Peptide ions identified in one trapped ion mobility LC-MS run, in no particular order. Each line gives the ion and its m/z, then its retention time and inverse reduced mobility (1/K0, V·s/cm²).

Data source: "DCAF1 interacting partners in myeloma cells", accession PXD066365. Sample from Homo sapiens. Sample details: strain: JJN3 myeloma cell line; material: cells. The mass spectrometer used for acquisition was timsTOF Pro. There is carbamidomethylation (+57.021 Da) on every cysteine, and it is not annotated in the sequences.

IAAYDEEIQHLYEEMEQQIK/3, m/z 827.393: 106.9 min, 1/K0 1.032
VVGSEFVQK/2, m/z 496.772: 44.8 min, 1/K0 0.799
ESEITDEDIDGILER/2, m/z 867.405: 89.2 min, 1/K0 1.072
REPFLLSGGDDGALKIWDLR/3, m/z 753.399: 98.7 min, 1/K0 0.953
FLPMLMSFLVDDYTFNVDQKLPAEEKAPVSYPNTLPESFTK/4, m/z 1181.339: 114.4 min, 1/K0 1.118
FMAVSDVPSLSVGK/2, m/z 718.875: 86.0 min, 1/K0 0.981
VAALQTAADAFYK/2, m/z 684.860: 78.5 min, 1/K0 0.968
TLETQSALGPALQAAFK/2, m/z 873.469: 92.9 min, 1/K0 1.105
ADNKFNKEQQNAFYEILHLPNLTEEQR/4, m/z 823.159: 96.9 min, 1/K0 0.986
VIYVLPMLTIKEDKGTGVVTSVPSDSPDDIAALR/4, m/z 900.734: 102.4 min, 1/K0 1.022
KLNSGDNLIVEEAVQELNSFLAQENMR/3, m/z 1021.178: 116.5 min, 1/K0 1.050
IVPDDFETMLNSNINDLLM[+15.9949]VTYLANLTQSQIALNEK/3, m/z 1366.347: 118.8 min, 1/K0 1.396
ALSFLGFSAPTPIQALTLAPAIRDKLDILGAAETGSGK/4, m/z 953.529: 114.8 min, 1/K0 1.123
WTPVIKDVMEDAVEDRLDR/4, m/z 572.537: 94.7 min, 1/K0 0.846
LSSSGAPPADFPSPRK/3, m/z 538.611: 54.8 min, 1/K0 0.788
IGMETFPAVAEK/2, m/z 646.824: 72.9 min, 1/K0 0.928
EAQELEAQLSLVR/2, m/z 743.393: 80.6 min, 1/K0 0.979
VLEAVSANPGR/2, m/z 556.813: 43.6 min, 1/K0 0.862
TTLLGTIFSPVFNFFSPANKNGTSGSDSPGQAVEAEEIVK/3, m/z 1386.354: 117.2 min, 1/K0 1.182
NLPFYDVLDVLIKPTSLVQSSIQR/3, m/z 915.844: 116.3 min, 1/K0 1.013
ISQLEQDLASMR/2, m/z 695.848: 79.7 min, 1/K0 0.953
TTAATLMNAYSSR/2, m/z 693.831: 63.1 min, 1/K0 0.967
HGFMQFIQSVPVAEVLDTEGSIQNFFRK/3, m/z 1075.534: 114.2 min, 1/K0 1.245
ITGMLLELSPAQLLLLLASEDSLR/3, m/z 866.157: 119.0 min, 1/K0 1.110
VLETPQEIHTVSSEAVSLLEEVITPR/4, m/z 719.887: 116.0 min, 1/K0 0.894
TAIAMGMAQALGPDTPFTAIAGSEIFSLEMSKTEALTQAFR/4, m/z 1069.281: 118.4 min, 1/K0 1.234